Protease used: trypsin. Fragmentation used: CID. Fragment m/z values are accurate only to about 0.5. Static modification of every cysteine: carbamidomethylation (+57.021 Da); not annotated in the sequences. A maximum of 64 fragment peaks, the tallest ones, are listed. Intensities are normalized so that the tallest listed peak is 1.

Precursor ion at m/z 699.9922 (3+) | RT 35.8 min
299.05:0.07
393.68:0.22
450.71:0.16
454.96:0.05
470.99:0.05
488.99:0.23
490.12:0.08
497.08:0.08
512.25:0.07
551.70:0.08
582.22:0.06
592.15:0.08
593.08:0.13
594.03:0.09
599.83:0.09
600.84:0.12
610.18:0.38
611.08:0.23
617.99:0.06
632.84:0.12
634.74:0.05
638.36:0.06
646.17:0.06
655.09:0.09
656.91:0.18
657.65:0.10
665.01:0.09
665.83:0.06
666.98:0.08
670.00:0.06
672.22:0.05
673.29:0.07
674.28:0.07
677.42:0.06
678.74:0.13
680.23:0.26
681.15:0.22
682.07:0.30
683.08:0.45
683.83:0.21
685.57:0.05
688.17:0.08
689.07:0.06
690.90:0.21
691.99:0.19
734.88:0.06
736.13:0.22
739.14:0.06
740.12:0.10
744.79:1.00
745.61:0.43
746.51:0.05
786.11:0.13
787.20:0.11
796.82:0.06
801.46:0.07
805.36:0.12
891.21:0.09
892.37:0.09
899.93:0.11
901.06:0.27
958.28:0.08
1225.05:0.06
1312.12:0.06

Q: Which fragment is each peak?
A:
ion	m/z
y4	488.99
y5 +E	617.99
y7 +PA	786.11
y7^2	393.68
y8^2 +N	450.71
y12^2	680.23
y13^2 +E	744.79
y14^2 +L	801.46
b3 +AIN	299.05
b5 +PT	497.08
b6 +L	610.18
b7 +E	739.14
b12^2	656.91
b15^2 +PAE	805.36
y4-H2O	470.99
y16-H2O^2	891.21
b6-H2O	592.15
b6-NH3	593.08
a6	582.22
b11^2 or y11^2	599.83
y4+i	490.12

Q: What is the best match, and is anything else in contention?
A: AINPTLECNGQNPAEAQDR (high)